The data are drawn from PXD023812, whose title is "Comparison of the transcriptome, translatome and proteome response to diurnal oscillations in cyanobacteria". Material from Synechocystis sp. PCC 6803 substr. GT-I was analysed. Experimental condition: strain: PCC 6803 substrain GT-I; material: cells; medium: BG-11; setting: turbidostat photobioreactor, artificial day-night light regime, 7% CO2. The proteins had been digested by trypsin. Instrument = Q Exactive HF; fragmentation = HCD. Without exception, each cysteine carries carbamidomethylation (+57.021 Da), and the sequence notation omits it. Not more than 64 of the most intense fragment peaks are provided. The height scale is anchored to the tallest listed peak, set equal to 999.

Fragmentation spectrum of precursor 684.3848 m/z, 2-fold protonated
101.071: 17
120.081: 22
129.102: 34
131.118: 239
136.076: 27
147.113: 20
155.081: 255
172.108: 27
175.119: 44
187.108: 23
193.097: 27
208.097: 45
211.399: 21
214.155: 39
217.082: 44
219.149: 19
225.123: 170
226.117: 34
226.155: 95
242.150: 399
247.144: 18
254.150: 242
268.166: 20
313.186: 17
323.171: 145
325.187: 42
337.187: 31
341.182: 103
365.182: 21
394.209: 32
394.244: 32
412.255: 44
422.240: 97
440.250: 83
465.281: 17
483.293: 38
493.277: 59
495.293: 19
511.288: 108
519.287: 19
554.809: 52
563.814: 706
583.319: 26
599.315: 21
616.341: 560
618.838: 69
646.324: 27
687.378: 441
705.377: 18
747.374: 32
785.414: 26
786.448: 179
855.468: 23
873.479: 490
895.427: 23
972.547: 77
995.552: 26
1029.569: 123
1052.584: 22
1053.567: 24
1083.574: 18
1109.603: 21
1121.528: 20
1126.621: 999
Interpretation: IQPGVSVAPGSSIR [0.99]
Mods: none; Mass error: -1.3 ppm; Protein's organism: Synechocystis sp.; Stretches of unproven order: I1-Q2, G10-I13
Peak identities: 1126.621 is y(12) | 563.814 is y(12)++ | 616.341 is y(6) | 873.479 is y(9) | 687.378 is y(7) | 242.150 is b(2) | 155.081 is internal PG | 254.150 is internal PGV | 786.448 is y(8) | 225.123 is b(2)-NH3 | 1029.569 is y(11) | 511.288 is internal PGVSVA | 341.182 is internal PGVS | 440.250 is internal PGVSV | 972.547 is y(10) | 618.838 is y(13)-H2O++ | 554.809 is y(12)-H2O++ | 175.119 is y(1) | 325.187 is internal VAPG | 214.155 is a(2) | 226.117 is internal QP | 855.468 is y(9)-H2O | 187.108 is internal VS | 599.315 is y(6)-NH3 | 1109.603 is y(12)-NH3 | 268.166 is internal VAP | 495.293 is b(5) | 519.287 is y(5) | 101.071 is Imm-Q